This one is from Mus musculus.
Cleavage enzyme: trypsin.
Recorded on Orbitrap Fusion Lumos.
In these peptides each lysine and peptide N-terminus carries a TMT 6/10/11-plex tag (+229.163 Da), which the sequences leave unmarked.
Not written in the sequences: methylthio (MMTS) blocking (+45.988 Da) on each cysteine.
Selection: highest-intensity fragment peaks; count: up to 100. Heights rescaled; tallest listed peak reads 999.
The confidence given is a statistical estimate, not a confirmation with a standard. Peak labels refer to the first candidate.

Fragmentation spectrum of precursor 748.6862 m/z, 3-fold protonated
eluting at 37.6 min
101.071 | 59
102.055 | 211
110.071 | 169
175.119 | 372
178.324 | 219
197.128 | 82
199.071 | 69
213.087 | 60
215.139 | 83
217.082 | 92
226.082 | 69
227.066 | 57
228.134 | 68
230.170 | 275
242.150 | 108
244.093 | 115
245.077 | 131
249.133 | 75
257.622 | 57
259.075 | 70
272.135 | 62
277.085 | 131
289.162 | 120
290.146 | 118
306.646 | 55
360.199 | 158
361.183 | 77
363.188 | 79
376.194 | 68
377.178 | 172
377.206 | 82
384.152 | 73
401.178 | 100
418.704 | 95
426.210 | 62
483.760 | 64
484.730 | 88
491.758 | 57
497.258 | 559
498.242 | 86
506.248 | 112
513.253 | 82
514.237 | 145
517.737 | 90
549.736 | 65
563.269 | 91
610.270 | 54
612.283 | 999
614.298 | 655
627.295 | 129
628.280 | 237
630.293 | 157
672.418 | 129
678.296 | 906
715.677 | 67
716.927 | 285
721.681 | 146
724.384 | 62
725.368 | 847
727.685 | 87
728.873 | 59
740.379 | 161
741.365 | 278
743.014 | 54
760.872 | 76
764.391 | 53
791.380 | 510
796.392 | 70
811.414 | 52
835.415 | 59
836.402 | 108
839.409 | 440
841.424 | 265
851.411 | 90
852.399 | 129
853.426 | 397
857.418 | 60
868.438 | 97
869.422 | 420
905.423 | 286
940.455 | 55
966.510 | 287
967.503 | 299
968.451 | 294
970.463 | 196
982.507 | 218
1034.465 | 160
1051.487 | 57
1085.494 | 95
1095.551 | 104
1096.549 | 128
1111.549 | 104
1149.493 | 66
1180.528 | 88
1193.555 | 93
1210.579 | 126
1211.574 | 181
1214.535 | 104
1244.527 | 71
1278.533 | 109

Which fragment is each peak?
175.119 = y1 +R, 289.162 = y2 +N, 360.199 = y3 +A, 497.258 = y4 +H, 249.133 = y4^2+, 612.283 = y5 +S[Formyl], 306.646 = y5^2+, 725.368 = y6 +L, 363.188 = y6^2+, 853.426 = y7 +Q, 966.510 = y8 +I, 483.760 = y8^2+, 1095.551 = y9 +E, 272.135 = y2-17, 835.415 = y7-18, 836.402 = y7-17, 418.704 = y7-17^2+, 743.014 = prec-17^3+, 101.071 = immonium Q, 102.055 = immonium E, 110.071 = immonium H, 230.170 = cleaved tag, 1096.549 = y9 M+1

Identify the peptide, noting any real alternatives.
MEGDLNEMEIQLS[Formyl]HANR (0.90)